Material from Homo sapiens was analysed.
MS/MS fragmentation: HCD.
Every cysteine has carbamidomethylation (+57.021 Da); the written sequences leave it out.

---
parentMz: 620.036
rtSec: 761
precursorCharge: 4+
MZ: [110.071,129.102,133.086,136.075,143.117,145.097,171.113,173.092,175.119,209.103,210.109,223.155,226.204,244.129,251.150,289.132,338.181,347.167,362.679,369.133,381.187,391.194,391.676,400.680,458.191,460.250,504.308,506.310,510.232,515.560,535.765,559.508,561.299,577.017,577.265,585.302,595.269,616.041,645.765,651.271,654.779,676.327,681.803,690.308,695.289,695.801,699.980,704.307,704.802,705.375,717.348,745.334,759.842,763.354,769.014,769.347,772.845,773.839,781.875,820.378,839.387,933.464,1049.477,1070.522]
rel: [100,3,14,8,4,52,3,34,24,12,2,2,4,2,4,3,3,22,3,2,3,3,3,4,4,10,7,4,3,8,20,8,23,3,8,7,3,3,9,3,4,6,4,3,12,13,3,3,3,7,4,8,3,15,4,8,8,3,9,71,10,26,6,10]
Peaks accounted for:
110.071 → immonium H
136.075 → immonium Y
143.117 → int. LG-CO
145.097 → a2
171.113 → int. LG
173.092 → b2
175.119 → y1
209.103 → int. AH
223.155 → int. HL-CO
244.129 → b3
251.150 → int. HL
289.132 → int. CK
338.181 → int. TVH
347.167 → y3
369.133 → int. AHC
381.187 → b4
391.676 → b7-H2O²⁺
400.680 → b7²⁺
458.191 → b8²⁺
460.250 → y4
515.560 → b13³⁺
535.765 → y10²⁺
561.299 → y5
577.017 → y20⁴⁺
577.265 → y20⁴⁺ 13C
585.302 → y11²⁺
645.765 → b11-H2O²⁺
654.779 → b11²⁺
676.327 → y6
695.289 → b12-H2O²⁺
695.801 → b12-NH3²⁺
704.307 → b12²⁺
717.348 → y13²⁺
745.334 → y19³⁺
763.354 → y7
769.014 → y20³⁺
769.347 → y20³⁺ 13C
772.845 → b13²⁺
781.875 → y14²⁺
820.378 → y8
839.387 → y15²⁺
933.464 → y9
1070.522 → y10
Putative IDs:
1. TAAHCKMN(deam)EYTVHLGSDTLGDR	99%
Mods: deamidation on N8 | Formula: C102H161N31O37S2 | Calculated monoisotopic mass: 2476.1111 Da | Cleavages seen: 16 of 21 | Organism: Homo sapiens | Measured neutral mass: 2476.115 Da